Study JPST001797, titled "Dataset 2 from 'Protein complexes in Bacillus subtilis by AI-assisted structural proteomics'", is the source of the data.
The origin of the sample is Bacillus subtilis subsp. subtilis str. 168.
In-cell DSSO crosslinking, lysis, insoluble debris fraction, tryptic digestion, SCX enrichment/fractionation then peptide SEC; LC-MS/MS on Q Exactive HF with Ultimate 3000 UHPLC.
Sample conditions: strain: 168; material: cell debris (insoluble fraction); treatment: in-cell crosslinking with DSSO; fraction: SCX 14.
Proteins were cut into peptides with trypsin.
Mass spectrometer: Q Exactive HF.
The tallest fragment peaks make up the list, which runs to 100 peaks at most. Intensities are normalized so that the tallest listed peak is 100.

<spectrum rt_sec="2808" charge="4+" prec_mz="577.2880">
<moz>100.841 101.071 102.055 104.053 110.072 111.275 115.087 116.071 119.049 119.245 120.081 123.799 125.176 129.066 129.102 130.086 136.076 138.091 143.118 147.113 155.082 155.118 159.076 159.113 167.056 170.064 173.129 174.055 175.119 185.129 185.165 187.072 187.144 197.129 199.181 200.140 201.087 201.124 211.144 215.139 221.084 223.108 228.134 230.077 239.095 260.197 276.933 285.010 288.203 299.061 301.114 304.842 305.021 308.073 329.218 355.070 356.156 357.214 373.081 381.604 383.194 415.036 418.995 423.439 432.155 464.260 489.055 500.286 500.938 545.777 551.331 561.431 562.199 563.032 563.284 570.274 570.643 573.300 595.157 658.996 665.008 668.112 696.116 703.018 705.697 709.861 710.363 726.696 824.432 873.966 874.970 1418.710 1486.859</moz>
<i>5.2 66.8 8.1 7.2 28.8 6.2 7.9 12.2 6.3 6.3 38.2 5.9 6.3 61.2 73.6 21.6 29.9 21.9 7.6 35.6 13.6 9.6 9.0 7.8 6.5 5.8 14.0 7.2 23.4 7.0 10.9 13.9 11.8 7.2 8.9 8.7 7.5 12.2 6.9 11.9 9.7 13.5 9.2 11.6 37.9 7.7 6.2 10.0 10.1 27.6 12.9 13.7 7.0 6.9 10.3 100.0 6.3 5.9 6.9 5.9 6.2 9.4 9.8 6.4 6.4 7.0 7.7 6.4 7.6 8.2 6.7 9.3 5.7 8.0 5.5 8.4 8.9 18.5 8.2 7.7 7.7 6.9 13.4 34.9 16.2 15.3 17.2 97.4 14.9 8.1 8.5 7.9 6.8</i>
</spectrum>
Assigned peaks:
- 101.07: a2
- 102.06: imm(E)
- 104.05: imm(M)
- 110.07: imm(H)
- 120.08: imm(F)
- 129.07: b2
- 129.10: y1-H2O
- 130.09: y1-NH3
- 136.08: imm(Y)
- 147.11: y1
- 260.20: y2
- 301.11: ADN internal
- 329.22: VTK internal
- 432.16: ADNM internal
- 563.03: y19(4+)
- 563.28: y19(4+) M+1
- 703.02: y17(3+)
- 709.86: y11(2+)
- 710.36: y11(2+) M+1
- 726.70: y18(3+)
- 824.43: y13(2+)
- 873.97: y14(2+)
- 1418.71: y11
Rank 1: GAADNMVTKPFLHQM[Oxidation]PEYLK
Estimated probability: 90%
Mods: oxidation on M15; Monoisotopic mass: 2305.1235 Da; Share of listed intensity explained: 44%; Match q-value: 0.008; Protein's organism: Bacillus subtilis; Precursor neutral mass: 2305.123 Da; Order not shown by the fragments: D4-M6, T8-K9, P10-Y18